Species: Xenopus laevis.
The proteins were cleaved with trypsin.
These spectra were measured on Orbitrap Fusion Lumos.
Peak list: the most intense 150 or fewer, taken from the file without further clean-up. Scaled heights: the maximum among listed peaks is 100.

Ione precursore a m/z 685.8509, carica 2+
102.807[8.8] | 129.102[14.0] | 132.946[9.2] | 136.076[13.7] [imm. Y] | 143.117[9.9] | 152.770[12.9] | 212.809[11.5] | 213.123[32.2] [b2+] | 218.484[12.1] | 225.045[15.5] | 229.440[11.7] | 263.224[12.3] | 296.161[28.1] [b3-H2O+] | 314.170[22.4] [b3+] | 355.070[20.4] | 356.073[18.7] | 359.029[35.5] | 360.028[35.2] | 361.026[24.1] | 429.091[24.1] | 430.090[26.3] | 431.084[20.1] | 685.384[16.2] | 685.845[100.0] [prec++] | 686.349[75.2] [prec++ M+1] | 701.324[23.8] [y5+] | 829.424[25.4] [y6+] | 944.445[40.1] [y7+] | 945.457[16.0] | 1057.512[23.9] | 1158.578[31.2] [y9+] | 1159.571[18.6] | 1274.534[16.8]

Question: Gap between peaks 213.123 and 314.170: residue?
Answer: It works out to 101.047, which fits threonine (T) (residue mass 101.048).

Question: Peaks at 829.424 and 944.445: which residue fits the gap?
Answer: A gap of 115.021 fits aspartate (D), residue mass 115.027.

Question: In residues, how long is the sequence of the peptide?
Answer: Number of residues: 11.

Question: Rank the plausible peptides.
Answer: (+42.01)-AVTLDKEAYYR
Reliability: 99%

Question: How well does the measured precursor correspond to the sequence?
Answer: The expected m/z is 685.8512, making the error -0.4 ppm.

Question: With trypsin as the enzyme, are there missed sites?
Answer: 1, located after K6.

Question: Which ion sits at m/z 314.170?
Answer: That peak, m/z 314.170, is b3+: the first 3 residues (AVT), charge 1+.

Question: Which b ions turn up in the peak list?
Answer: b2 and b3.